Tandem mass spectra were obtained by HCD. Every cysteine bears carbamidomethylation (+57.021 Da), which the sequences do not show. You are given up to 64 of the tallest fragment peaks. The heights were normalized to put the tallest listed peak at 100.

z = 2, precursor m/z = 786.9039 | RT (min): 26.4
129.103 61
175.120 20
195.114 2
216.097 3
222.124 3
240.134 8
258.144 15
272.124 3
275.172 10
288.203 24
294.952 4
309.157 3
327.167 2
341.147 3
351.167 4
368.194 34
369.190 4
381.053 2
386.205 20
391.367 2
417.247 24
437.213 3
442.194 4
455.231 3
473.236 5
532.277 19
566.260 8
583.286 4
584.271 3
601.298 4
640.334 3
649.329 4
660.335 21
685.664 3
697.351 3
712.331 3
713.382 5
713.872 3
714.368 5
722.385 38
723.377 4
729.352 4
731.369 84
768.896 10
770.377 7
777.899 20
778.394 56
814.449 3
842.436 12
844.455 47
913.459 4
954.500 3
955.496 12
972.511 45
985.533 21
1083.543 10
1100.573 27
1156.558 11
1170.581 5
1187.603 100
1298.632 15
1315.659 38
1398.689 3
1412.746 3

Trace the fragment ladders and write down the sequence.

The neutral mass is 1571.793 Da for the 2+ precursor at m/z 786.9039.

y series, read from the C-terminus, beginning at water plus a proton (19.018):
y1 175.120: +156.102 = R
y2 288.203: +113.083 = L/I
y3 417.247: +129.044 = E
y4 532.277: +115.030 = D
y5 660.335: +128.058 = Q
y6 731.369: +71.034 = A
y7 844.455: +113.086 = L/I
y8 972.511: +128.056 = Q
y9 1100.573: +128.062 = Q
y10 1187.603: +87.030 = S
y11 1315.659: +128.056 = Q
Remainder from the last y ion to MH+: 257.14 = a gap that could be E + K, or R + T

b ladder (N-terminus first), start = proton (1.007):
b2 258.144: +257.137 = a gap that could be E + K, or R + T
b3 386.205: +128.061 = Q
b4 473.236: +87.031 = S
b5 601.298: +128.062 = Q
b6 729.352: +128.054 = Q
b7 842.436: +113.084 = L/I
b 1156.558: +314.122 = a gap that could be Q + W
b 1398.689: +242.131 = a gap that could be E + L/I, or K + N
Remainder from the last b ion to MH+ minus water: 156.10 = R

The steps fix [gap 257.137]QSQQLAQDELR, where a mass stands for residues that they leave open. L stands for leucine or isoleucine, which have the same mass.

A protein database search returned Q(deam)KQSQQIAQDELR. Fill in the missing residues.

- Q(deam)K: calculated 257.138, observed 257.137
Calculated mass 1571.790 Da; observed 1571.793 Da.

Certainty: 99%
Annotated peaks: y1 at 175.12 | int(QS) at 216.10 | b2-18 at 240.13 | b2 at 258.14 | y2 at 288.20 | b3-18 at 368.19 | b3 at 386.21 | y3 at 417.25 | b4-18 at 455.23 | b4 at 473.24 | y4 at 532.28 | b5-18 at 583.29 | b5-17 at 584.27 | b5 at 601.30 | y11-18^2+ at 649.33 | y5 at 660.34 | b6-17 at 712.33 | y12-18^2+ at 713.38 | y12-17^2+ at 713.87 | y12-17^2+ isotope at 714.37 | y12^2+ at 722.39 | b6 at 729.35 | y6 at 731.37 | parent-18^2+ at 777.90 | parent-17^2+ at 778.39 | b7 at 842.44 | y7 at 844.46 | y8-18 at 954.50 | y8-17 at 955.50 | y8 at 972.51 | y9-17 at 1083.54 | y9 at 1100.57 | b10 at 1156.56 | y10-17 at 1170.58 | y10 at 1187.60 | y11-17 at 1298.63 | y11 at 1315.66 | b12 at 1398.69